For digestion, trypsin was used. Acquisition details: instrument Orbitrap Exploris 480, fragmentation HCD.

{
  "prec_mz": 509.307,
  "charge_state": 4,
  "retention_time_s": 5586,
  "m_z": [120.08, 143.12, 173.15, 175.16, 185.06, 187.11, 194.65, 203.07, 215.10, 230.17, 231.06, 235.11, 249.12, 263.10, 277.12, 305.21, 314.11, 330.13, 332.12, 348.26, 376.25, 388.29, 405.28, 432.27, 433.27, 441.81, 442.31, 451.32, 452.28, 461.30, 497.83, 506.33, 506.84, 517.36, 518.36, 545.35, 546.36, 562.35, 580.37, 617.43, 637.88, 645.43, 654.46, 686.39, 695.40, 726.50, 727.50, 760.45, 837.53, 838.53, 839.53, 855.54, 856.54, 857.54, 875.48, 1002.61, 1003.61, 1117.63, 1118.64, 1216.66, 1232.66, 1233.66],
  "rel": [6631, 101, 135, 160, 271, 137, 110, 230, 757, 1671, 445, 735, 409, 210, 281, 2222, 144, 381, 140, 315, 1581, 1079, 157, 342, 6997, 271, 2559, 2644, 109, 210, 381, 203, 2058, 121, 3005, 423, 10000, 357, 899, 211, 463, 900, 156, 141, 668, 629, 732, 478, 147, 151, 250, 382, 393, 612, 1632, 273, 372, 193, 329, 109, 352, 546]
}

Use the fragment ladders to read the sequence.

A neutral mass of 2033.199 Da follows from the precursor at m/z 509.307 with charge 4+.

b series (read from the N-terminus; start 1.007, a proton):
b1 376.25: +375.24 = A with the terminal +304.21
b2 433.27: +57.02 = G
b3 546.36: +113.09 = L/I
b4 645.43: +99.07 = V
b5 760.45: +115.02 = D
b6 875.48: +115.03 = D
Delta (MH+ - H2O - last b): 1140.72 = a gap (residues unknown)

Putting the steps together: (+304.21)-AGLVDD[1140.72]. This is not a full sequence. L = Leu or Ile.

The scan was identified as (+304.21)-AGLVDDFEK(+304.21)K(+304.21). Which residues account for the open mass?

1140.72 = FEK(+304.21)K(+304.21) (calculated 1140.715)
Calculated mass 2033.198 Da; observed 2033.199 Da.

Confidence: 99%
Interpreted peaks: 451.32 [y1 +K(+304.21)]; 442.31 [y2^2+ +K(+304.21)]; 506.84 [y3^2+ +E]; 580.37 [y4^2+ +F]; 637.88 [y5^2+ +D]; 695.40 [y6^2+ +D]; 376.25 [b1 +(+304.21)-A]; 433.27 [b2 +G]; 546.36 [b3 +L]; 645.43 [b4 +V]; 760.45 [b5 +D]; 875.48 [b6 +D]; 497.83 [y3-H2O^2+]; 686.39 [y6-H2O^2+]; 348.26 [a1]; 405.28 [a2]; 518.36 [a3]; 617.43 [a4]; 187.11 [internal-VD-CO]; 203.07 [internal-DD-CO]; 215.10 [internal-VD]; 231.06 [internal-DD]; 235.11 [internal-DF-CO]; 249.12 [internal-FE-CO]; 263.10 [internal-DF]; 277.12 [internal-FE]; 330.13 [internal-VDD]; 562.35 [internal-EK(+304.21)]; 120.08 [immonium F]; 305.21 [intact tag]